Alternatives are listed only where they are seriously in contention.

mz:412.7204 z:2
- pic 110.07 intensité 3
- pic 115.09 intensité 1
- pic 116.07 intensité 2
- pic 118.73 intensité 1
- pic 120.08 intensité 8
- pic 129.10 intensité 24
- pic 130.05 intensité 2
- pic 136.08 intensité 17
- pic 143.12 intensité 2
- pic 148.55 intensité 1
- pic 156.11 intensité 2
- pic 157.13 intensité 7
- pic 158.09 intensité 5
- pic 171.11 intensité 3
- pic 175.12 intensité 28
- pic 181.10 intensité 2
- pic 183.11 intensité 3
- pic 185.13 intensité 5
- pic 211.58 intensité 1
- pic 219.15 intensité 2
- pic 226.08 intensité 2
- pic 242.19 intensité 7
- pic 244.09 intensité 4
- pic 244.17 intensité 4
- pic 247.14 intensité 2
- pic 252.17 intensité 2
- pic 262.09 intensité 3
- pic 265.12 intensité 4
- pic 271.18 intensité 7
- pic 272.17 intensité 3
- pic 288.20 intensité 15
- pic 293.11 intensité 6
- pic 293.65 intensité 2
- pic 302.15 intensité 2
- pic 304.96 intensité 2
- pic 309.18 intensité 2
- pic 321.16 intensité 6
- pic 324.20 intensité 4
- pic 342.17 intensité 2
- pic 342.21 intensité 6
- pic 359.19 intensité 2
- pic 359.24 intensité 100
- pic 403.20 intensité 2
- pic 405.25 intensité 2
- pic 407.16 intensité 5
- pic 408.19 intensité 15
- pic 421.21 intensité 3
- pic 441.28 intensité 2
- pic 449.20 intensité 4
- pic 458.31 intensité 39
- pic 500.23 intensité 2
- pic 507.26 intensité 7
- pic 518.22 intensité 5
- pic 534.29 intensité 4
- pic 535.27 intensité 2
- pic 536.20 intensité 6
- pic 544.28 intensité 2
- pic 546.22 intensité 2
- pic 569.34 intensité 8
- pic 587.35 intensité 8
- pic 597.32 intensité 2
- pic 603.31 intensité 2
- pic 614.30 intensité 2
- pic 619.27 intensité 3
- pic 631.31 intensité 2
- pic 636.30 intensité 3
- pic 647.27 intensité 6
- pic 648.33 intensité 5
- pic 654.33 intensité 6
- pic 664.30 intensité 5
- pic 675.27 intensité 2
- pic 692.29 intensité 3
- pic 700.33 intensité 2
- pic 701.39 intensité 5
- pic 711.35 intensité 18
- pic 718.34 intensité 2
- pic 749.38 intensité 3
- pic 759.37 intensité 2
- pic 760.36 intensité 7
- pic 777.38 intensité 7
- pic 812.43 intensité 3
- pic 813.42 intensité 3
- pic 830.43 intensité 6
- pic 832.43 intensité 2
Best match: LGFVSC(pam)K (tentative)
Fragment annotation: 120.08 immonium F, 129.10 y1-H2O, 143.12 a2, 171.11 b2, 321.16 y2, 408.19 y3, 507.26 y4, 654.33 y5, 711.35 y6

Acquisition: In terms of species, the sample is from Rattus norvegicus. The study asks whether Arc/Arg3.1 forms oligomers in mammalian brain, using in situ crosslinking, Arc immunoprecipitation and SDS-PAGE. Gel bands matching Arc monomer, dimer or oligomer sizes were excised and analysed by LC-MS/MS to confirm Arc in them. Dentate gyrus tissue after LTP induction in rats was compared with contralateral control tissue by immunoblotting. enzyme=trypsin. The fragmentation method was HCD, and the measurements were made on Orbitrap Exploris 480.